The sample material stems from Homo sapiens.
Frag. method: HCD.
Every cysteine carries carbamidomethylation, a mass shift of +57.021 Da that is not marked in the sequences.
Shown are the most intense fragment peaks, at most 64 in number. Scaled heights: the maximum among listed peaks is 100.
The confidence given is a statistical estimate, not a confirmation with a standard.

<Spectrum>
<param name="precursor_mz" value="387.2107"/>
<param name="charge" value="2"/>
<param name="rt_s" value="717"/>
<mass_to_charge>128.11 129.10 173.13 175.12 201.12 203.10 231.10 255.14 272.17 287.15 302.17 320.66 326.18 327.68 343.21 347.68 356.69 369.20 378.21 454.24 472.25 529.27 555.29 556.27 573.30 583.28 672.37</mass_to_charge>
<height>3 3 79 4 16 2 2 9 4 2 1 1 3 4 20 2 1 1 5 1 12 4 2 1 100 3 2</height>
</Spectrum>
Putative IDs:
  TVTEAPR, probability 0.99
Molecular formula: C32H56N10O12
Precursor mass error: -1.4 ppm
Intensity explained: 93%
Source protein: Adenosylhomocysteinase 3 (AHCYL2, Q96HN2)
Position in protein: 111-117
Taxon: Homo sapiens
Observed mass: 772.407 Da
Residues whose order the peaks leave open: none
Fragment matches: y5 573.30; a2 173.13; y3 343.21; b2 201.12; y4 472.25; y2-NH3 255.14; parent-H2O 2+ 378.21; y6-H2O 2+ 327.68; y2 272.17; y1 175.12; y3-NH3 326.18; internal TE 231.10; internal TE-CO 203.10; y6 672.37; y5 2+ 287.15; y5-H2O 555.29; y4-H2O 454.24; b3 302.17; y5-NH3 556.27